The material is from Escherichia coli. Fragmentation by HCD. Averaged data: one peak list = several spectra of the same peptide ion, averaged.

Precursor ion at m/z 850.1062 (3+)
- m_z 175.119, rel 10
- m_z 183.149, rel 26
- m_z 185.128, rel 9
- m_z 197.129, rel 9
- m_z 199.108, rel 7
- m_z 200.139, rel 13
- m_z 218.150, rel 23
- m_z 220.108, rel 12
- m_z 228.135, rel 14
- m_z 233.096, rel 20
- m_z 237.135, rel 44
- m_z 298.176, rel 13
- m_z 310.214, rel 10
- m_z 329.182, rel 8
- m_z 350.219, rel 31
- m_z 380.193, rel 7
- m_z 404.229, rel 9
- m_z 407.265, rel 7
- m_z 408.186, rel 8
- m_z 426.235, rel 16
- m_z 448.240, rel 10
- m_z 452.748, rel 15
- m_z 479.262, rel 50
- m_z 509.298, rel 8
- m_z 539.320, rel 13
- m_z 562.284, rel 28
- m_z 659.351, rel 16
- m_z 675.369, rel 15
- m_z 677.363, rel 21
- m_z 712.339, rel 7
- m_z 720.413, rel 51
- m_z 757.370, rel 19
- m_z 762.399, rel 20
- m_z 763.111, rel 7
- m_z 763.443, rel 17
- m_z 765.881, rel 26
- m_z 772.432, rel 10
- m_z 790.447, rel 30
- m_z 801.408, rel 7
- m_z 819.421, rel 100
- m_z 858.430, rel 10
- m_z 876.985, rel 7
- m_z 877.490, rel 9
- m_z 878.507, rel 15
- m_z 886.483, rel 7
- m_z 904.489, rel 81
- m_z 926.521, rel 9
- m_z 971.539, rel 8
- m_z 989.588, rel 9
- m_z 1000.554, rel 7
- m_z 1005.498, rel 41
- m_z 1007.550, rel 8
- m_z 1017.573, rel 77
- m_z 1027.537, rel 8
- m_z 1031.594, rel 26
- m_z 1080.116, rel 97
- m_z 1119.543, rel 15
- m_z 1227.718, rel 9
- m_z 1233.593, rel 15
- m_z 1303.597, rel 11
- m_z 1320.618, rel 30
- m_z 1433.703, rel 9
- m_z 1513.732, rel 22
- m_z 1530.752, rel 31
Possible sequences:
- VHLEPTINLPLSN[+0.9840]NWGSINTEAK (confidence 0.90)
- VHLEPTINLPLSNN[+0.9840]WGSINTEAK (confidence 0.10)
Localization is not certain.
Formula: C113H178N30O37
Monoisotopic mass: 2547.2969 Da
Protein match: LPS-assembly protein LptD (lptD, P31554)
Residues: 430-452
Taxon: Escherichia coli
Identified fragments for the leading candidate: 819.421 y8, 904.489 b8, 1017.573 b9, 479.262 b4, 237.135 b2, 1005.498 y9, 350.219 b3, 790.447 b7, 562.284 y5, 218.150 y2, 1513.732 y14-H2O, 677.363 b6, 762.399 y7, 757.370 y14-H2O 2+, 659.351 b6-H2O, 426.235 internal PTIN, 675.369 y6, 1119.543 y10, 452.748 b8 2+, 228.135 internal IN, 298.176 internal PLS, 200.139 y2-H2O, 539.320 internal PTINL, 1303.597 y12-H2O, 448.240 y4, 989.588 a9, 1227.718 b11, 329.182 y3-H2O, 380.193 internal HLE, 199.108 internal PT, 801.408 y8-H2O, 886.483 b8-H2O, 1000.554 b9-NH3